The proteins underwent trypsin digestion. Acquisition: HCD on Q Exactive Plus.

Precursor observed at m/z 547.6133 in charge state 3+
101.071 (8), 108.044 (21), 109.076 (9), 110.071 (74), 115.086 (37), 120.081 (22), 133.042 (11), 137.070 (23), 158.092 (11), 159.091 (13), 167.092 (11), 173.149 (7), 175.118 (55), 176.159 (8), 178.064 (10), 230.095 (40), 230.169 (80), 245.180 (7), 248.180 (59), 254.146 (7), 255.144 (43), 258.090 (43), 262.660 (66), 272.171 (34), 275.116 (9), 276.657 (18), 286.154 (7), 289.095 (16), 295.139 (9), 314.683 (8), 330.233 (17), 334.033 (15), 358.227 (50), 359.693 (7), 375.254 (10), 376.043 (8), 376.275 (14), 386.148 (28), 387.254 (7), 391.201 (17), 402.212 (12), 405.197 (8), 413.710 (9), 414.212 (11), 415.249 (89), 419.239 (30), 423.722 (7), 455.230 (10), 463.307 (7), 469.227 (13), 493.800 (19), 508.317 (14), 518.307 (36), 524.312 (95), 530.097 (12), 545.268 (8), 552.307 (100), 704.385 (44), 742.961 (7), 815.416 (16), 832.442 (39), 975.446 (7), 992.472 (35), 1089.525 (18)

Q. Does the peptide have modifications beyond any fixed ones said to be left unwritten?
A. Yes, modified as follows: a TMT 6/10/11-plex tag on the N-terminus and carbamidomethylation on C5.

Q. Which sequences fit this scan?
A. (tmt)-QGHPC(cam)QWVFPR
How sure: 99%
Competing matches: -

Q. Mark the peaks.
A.
immonium Q 101.07
immonium H 110.07
immonium F 120.08
immonium C(cam) 133.04
y(1)-NH3 158.09
immonium W 159.09
y(1) 175.12
internal PC(cam)-CO 230.10
intact tag 230.17
y(2)-NH3 255.14
internal PC(cam) 258.09
y(2) 272.17
b(3) 2+ 276.66
internal WV 286.15
internal C(cam)Q 289.10
a(1) 330.23
b(1) 358.23
internal PC(cam)Q 386.15
a(2) 387.25
y(3)-NH3 402.21
b(5) 2+ 405.20
internal QWV 414.21
b(2) 415.25
y(3) 419.24
b(6) 2+ 469.23
y(4) 518.31
a(3) 524.31
y(8) 2+ 545.27
b(3) 552.31
y(5) 704.39
y(6)-NH3 815.42
y(6) 832.44
y(7)-NH3 975.45
y(7) 992.47
y(8) 1089.53

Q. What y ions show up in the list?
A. y1, y2, y3, y4, y5, y6, y7 and y8.

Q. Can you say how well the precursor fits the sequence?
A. Referenced to the computed m/z of 547.6154, the error is -3.9 ppm.

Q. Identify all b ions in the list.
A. b1, b2, b3, b5 and b6.